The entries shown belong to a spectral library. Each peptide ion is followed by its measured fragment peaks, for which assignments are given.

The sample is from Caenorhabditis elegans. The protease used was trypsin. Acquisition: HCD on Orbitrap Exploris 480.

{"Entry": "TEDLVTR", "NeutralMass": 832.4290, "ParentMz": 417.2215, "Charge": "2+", "ms2": {"120.080": 75, "129.102": 287, "130.064": 53, "130.085": 78, "131.117": 72, "136.075": 103, "140.070": 100, "147.112": 197, "168.064": 96, "175.118": [411, "y1"], "185.091": 92, "197.091": 61, "201.122": [63, "internal VT"], "203.102": [681, "a2"], "231.096": [288, "b2"], "245.074": [54, "internal ED"], "259.139": [55, "y2-NH3"], "274.186": 156, "276.165": [134, "y2"], "346.123": [100, "b3"], "375.234": [206, "y3"], "378.532": 88, "386.215": 62, "461.749": 132, "488.317": [295, "y4"], "518.267": 74, "518.768": 246, "528.308": 77, "567.294": 82, "575.299": 88, "586.330": 51, "592.309": 105, "603.342": [1000, "y5"], "605.311": 56, "619.302": 61, "650.320": 52, "657.361": 61, "690.343": 71, "721.366": 63, "732.384": [181, "y6"]}}
P(correct): 0.99

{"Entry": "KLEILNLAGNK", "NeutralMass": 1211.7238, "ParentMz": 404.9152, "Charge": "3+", "ms2": {"120.080": 472, "129.102": [753, "y1-H2O"], "130.086": [175, "y1-NH3"], "147.113": [393, "y1"], "185.164": 255, "232.729": 179, "243.137": [199, "y5-NH3^2"], "261.153": [163, "y2"], "283.141": 218, "318.176": [605, "y3"], "389.212": [1000, "y4"], "484.312": [658, "b4"], "595.352": 168, "599.314": [176, "y6-NH3"], "694.403": [261, "b6-NH3"], "711.433": [214, "b6"], "1024.264": 198, "1118.955": 181}}
P(correct): 0.99

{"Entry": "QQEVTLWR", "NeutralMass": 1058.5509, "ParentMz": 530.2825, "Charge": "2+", "ms2": {"120.081": 34, "128.081": 60, "129.065": 173, "129.102": 31, "136.075": 35, "146.092": 91, "159.092": [55, "imm. W"], "175.119": [213, "y1"], "183.112": [50, "internal VT-H2O"], "195.076": 43, "201.122": [58, "internal VT"], "211.119": 96, "212.101": 109, "223.070": 38, "239.113": [163, "b2-H2O"], "240.097": [417, "b2-NH3"], "241.080": 34, "257.122": [48, "b2"], "341.144": 40, "344.171": [82, "y2-NH3"], "352.112": 106, "361.197": [234, "y2"], "368.156": [71, "b3-H2O"], "369.138": [263, "b3-NH3"], "405.176": 71, "423.186": 27, "457.248": 36, "467.222": [29, "b4-H2O"], "474.280": [217, "y3"], "512.763": 184, "521.275": [1000, "precursor-H2O^2"], "534.218": 37, "551.246": 49, "569.251": [37, "b5-NH3"], "575.327": [726, "y4"], "674.396": [350, "y5"], "785.429": [86, "y6-H2O"], "803.437": [585, "y6"], "914.478": 36, "931.492": [59, "y7"]}}
P(correct): 0.99

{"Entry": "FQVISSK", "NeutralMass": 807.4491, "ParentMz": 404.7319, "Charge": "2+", "ms2": {"120.080": [1000, "imm. F"], "127.051": 51, "129.102": [241, "y1-H2O"], "130.086": [50, "y1-NH3"], "147.112": [190, "y1"], "157.134": 187, "165.086": 66, "165.101": 324, "171.113": 60, "173.128": [66, "internal IS-CO"], "175.118": 185, "185.128": 113, "185.164": 68, "187.143": 81, "201.123": [76, "internal IS"], "230.127": 58, "234.143": [123, "y2"], "259.106": [69, "b2-NH3"], "262.138": 53, "264.097": 125, "276.134": [197, "b2"], "321.119": 292, "321.171": [224, "y3"], "322.186": [172, "y6-H2O^2"], "328.148": 55, "345.221": 53, "351.176": 104, "434.262": [143, "y4"], "458.307": 62, "459.246": 77, "530.285": 61, "533.328": [303, "y5"], "576.372": 53, "577.369": 69, "595.315": 61, "625.316": 145, "644.359": [168, "y6-NH3"], "661.386": [72, "y6"], "696.355": 152, "701.343": 91}}
P(correct): 0.99